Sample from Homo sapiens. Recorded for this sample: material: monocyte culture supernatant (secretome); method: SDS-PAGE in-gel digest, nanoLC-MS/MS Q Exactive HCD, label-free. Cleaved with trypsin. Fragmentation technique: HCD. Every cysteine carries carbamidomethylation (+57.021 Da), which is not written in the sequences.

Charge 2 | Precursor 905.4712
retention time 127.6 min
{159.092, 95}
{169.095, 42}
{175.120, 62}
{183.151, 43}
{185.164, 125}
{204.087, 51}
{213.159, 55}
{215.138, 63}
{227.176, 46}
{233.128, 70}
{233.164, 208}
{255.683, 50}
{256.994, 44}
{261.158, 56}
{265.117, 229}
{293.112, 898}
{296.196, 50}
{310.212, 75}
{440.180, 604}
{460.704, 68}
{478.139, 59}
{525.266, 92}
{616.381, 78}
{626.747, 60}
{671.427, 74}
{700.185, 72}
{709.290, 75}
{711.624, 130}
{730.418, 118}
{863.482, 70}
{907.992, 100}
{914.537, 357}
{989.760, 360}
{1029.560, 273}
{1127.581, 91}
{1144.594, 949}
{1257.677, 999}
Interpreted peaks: 175.120 [y(1) +R], 616.381 [y(5)], 730.418 [y(6) +N], 914.537 [y(8) +AL], 1029.560 [y(9) +D], 1144.594 [y(10) +N[+0.9840]], 1257.677 [y(11) +L], 293.112 [b(2) +YE], 440.180 [b(3) +F], 265.117 [a(2)], 227.176 [internal IL], 233.164 [internal FI-CO], 261.158 [internal FI]
First choice: YEFILN[+0.9840]DALNQSIIR - 99%
Theoretical neutral mass: 1808.9309 Da
Explained intensity: 71%
Backbone bonds with an ion: 9 of 14
Protein match: Interleukin-1 alpha (IL1A, P01583)
Protein positions: 132-146
Precursor neutral mass: 1808.928 Da